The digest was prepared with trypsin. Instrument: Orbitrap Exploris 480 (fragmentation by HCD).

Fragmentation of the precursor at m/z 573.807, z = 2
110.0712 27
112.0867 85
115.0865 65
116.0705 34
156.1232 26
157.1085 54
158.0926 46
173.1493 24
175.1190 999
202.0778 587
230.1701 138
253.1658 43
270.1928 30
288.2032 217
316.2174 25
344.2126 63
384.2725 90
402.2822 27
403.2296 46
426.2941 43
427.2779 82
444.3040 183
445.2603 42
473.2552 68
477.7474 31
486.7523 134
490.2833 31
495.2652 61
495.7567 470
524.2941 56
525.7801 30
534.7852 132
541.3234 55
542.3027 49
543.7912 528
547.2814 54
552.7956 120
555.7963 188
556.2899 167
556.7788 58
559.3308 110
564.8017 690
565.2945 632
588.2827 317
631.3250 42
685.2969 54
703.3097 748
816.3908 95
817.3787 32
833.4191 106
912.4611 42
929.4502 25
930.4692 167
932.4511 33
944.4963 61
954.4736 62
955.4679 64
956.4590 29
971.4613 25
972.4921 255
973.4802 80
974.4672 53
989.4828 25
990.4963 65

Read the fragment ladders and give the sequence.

The precursor is at m/z 573.807, its charge is 2+, and its neutral mass is 1145.599 Da.

The y ions, taken from the C-terminus, build up from water plus a proton (19.018):
y1 175.1190: +156.1012 = R
y3 444.3040: +269.1850 = a mass that would fit L/I + R
y4 559.3308: +115.0268 = D
The gap from the last y ion to the whole peptide (MH+) is 587.28, which corresponds to an unresolved gap

For the b series, read from the N-terminus and start from a proton (1.007):
b1 344.2126: +343.2053 = N with the terminal +229.16
b2 473.2552: +129.0426 = E
b3 588.2827: +115.0275 = D
b4 703.3097: +115.0270 = D
b5 816.3908: +113.0811 = L/I
b6 972.4921: +156.1013 = R
From the final b ion to the whole peptide (MH+ minus water): 156.10 = R

This spectrum was matched to [TMT6plex]-NEDDLRR, which has a computed mass of 1145.599 Da. Telling L from I takes more than these masses.

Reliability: 0.99
Identified fragments:
R-NH3 immonium: 112.09
y1-H2O: 157.11
y1-NH3: 158.09
y1: 175.12
tag ion: 230.17
int. LR: 270.19
a1: 316.22
b1: 344.21
y3-H2O: 426.29
y3-NH3: 427.28
y3: 444.30
a2: 445.26
b2: 473.26
b6-H2O^2: 477.75
b6^2: 486.75
y4-H2O: 541.32
y4-NH3: 542.30
y4: 559.33
precursor-H2O^2: 564.80
precursor-NH3^2: 565.29
b3: 588.28
b4-H2O: 685.30
b4: 703.31
b5: 816.39
a6: 944.50
b6-NH3: 955.47
b6: 972.49